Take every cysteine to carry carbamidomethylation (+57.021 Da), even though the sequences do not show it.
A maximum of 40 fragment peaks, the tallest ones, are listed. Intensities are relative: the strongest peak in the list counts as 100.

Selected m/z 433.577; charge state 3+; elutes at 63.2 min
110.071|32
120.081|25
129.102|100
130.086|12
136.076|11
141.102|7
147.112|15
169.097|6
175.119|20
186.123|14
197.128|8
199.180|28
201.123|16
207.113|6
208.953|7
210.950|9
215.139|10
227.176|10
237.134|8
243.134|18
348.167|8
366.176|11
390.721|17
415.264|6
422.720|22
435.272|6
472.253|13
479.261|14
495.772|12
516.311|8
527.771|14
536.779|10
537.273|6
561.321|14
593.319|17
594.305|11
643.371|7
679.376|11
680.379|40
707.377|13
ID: ILEVHIDKGM[+15.9949]K
Match confidence: 55%
Alternatives: IIEVHVEKGM[+15.9949]K, probability 45%
Peak annotations for the leading candidate: y1 = 147.112 | y4 = 479.261 | y6 = 707.377 | y7 2+ = 422.720 | y8 2+ = 472.253 | y9 2+ = 536.779 | y10 2+ = 593.319 | b2 = 227.176 | y1-H2O = 129.102 | y1-NH3 = 130.086 | y4-CH4SO = 415.264 | y7-CH4SO 2+ = 390.721 | y9-H2O 2+ = 527.771 | y10-CH4SO 2+ = 561.321 | a2 = 199.180 | int EVH-H2O = 348.167 | int EVH = 366.176 | imm. H = 110.071

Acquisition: The sample was obtained from Homo sapiens. Recorded for this sample: strain: primary erythroid progenitor (CFU-E) cells; material: whole cell lysate; clinical group: healthy donor; treatment: unstimulated, growth factor deprived; method: label-free LC-MS/MS, Q Exactive. enzyme=trypsin. Acquired with HCD fragmentation.